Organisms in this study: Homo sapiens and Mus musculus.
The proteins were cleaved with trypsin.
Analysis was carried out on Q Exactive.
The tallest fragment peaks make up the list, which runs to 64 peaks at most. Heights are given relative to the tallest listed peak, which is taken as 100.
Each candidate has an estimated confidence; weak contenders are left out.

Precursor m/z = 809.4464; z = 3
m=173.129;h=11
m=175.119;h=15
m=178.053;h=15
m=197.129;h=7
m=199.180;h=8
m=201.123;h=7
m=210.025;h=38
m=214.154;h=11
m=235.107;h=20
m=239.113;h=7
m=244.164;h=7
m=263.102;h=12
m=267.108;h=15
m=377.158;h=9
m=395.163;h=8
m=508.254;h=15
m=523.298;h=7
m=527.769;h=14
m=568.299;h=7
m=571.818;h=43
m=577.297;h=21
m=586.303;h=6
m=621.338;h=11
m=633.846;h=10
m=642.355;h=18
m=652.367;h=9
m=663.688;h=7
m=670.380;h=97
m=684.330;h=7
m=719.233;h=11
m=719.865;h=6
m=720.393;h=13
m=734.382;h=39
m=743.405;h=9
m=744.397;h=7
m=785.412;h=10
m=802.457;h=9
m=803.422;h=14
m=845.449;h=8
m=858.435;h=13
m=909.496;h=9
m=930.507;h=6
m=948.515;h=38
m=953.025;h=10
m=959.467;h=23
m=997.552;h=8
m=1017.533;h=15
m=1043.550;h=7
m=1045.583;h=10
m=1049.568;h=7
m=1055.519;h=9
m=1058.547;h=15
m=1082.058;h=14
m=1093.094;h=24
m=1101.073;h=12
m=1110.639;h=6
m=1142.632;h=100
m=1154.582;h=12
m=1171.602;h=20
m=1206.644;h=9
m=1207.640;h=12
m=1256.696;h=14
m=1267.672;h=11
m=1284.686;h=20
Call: QLSSSGRPTASVIPSGVEWIKAR
P(correct): 90%
Calculated mass: 2425.3078 Da
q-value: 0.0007
Observed mass: 2425.317 Da
Stretches of unproven order: Q1-L2, S4-V12, S15-V17, E18-A22
Fragment ions: 175.119 [y1], 214.154 [a2], 523.298 [y9++], 527.769 [b11-H2O++], 571.818 [y10++], 577.297 [b12-H2O++], 586.303 [b12++], 633.846 [b13-H2O++], 802.457 [y6], 997.552 [y19-NH3++], 1045.583 [y9], 1049.568 [y20++], 1055.519 [b11-NH3], 1093.094 [y21++], 1142.632 [y10], 1154.582 [b12-NH3], 1171.602 [b12], 1256.696 [a13], 1267.672 [b13-NH3], 1284.686 [b13]